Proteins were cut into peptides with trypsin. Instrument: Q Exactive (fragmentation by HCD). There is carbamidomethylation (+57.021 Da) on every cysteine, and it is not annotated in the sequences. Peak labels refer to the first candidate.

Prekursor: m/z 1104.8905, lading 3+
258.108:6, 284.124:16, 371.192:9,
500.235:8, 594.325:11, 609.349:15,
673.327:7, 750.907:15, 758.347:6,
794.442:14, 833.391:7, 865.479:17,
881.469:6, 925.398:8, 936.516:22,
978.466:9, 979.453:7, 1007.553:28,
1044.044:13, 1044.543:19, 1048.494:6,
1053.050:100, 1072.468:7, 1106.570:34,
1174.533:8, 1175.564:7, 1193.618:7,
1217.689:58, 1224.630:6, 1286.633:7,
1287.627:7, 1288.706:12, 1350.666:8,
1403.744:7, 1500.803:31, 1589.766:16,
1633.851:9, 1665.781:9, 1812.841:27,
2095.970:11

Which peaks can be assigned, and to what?
594.325 y5 | 794.442 y7 +SL | 865.479 y8 +A | 936.516 y9 +A | 1007.553 y10 +A | 1217.689 y12 +PI | 609.349 y12++ | 1403.744 y14 +DA | 1500.803 y15 +P | 750.907 y15++ | 1286.633 y24++ | 1350.666 y26++ +GA | 371.192 b3 +IEQ | 500.235 b4 +E | 1175.564 b11 | 1665.781 b15 | 833.391 b15++ | 1812.841 b16 +F | 2095.970 b19 +PDA | 1048.494 b19++ | 258.108 internal EQ | 284.124 internal PDA

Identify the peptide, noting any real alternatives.
IEQELGAPAHELFDDFPDAPIAAASLGQVYK
ID confidence: firm

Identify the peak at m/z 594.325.
For m/z 594.325, the assignment is y5: the last 5 residues (GQVYK), charge 1+.